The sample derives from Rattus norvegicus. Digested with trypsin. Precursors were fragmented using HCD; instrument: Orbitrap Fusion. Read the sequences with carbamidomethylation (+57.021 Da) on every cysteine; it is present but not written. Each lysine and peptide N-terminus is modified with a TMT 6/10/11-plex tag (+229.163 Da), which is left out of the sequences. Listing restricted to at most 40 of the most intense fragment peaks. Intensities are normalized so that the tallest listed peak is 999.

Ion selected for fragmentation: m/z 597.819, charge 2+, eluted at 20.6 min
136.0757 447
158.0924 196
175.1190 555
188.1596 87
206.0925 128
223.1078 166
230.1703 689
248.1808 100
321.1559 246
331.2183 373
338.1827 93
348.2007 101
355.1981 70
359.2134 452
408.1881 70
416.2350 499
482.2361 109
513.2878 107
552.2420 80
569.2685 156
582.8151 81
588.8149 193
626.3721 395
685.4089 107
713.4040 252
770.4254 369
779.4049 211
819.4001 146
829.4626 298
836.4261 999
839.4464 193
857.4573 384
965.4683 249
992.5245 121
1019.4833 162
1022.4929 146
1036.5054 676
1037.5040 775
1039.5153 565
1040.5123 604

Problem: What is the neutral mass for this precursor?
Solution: (m/z − 1.00728) × 2 = 1193.623 Da.

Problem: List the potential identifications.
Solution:
- EGPLSGSYR (confidence 0.99)

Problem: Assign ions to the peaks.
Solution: y8 836.4261; cleaved tag 230.1703; y1 175.1190; b2 416.2350; b1 359.2134; Y immonium 136.0757; b4 626.3721; b7 857.4573; a1 331.2183; b6 770.4254; a7 829.4626; b5 713.4040; y2-NH3 321.1559; y7 779.4049; y1-NH3 158.0924; prec-H2O^2 588.8149; b7-H2O 839.4464; y5 569.2685; y8-NH3 819.4001; y4 482.2361; b3 513.2878; a5 685.4089; y2 338.1827; y5-NH3 552.2420; int. GPLS 355.1981; y3-NH3 408.1881

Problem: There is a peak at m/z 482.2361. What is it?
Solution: m/z 482.2361 is identified as y4, representing the last 4 residues (GSYR), charge 1+.

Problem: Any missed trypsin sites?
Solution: Zero.

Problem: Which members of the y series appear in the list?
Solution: y1, y2, y4, y5, y7 and y8.

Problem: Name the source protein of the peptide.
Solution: Carbonic anhydrase 2 (Ca2, P27139), residues 81 to 89.